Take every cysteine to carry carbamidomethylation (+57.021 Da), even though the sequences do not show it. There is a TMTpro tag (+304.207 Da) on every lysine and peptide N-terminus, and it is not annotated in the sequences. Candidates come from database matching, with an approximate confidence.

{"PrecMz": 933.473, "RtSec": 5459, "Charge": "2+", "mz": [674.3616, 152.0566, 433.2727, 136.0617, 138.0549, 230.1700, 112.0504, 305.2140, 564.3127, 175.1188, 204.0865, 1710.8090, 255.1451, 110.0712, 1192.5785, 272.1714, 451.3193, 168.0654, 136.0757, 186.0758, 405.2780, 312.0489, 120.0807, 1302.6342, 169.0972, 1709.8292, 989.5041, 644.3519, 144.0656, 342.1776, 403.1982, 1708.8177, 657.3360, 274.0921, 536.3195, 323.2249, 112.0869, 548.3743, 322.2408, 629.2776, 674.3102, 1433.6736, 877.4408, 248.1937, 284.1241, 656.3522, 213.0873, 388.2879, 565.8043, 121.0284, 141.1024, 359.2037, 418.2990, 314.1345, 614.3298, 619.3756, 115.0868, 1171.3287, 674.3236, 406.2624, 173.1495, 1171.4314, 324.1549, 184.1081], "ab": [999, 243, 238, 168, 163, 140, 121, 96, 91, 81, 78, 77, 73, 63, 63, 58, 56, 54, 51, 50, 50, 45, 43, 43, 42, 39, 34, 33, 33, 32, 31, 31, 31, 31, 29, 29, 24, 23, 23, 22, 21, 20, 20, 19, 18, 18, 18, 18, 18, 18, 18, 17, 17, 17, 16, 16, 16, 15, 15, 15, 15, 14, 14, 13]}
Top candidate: QMPSESLDPAFSPR (99%)
Intensity explained: 55% | Bonds covered: 7 of 13 | Source protein: BRISC complex subunit Abraxas 2 (ABRAXAS2, Q15018) | Protein positions: 269-282 | Species: Homo sapiens | Precursor neutral mass: 1864.931 Da
Interpreted peaks: y1 +R at 175.1188, y2 +P at 272.1714, y3 +S at 359.2037, y6 +PAF at 674.3616, y9 +SLD at 989.5041, y12 +PSE at 1302.6342, y13 +M at 1433.6736, b1 +Q at 433.2727, b2 +M at 564.3127, b5 +PSE at 877.4408, b8 +SLD at 1192.5785, y2-17 at 255.1451, y3-17 at 342.1776, y6-18 at 656.3522, y6-17 at 657.3360, a1 at 405.2780, a2 at 536.3195, internal PA-28 at 141.1024, internal PA at 169.0972, internal DP at 213.0873, internal DPA at 284.1241, internal PSE at 314.1345, internal PAFS at 403.1982, internal PSESLD at 629.2776, immonium R-17 at 112.0869, immonium F at 120.0807, whole tag at 305.2140

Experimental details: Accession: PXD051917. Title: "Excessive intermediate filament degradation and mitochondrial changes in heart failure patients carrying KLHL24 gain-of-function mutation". Organism: Homo sapiens. Digest: trypsin. For these measurements the instrument was Orbitrap Exploris 480 and fragmentation was done by HCD.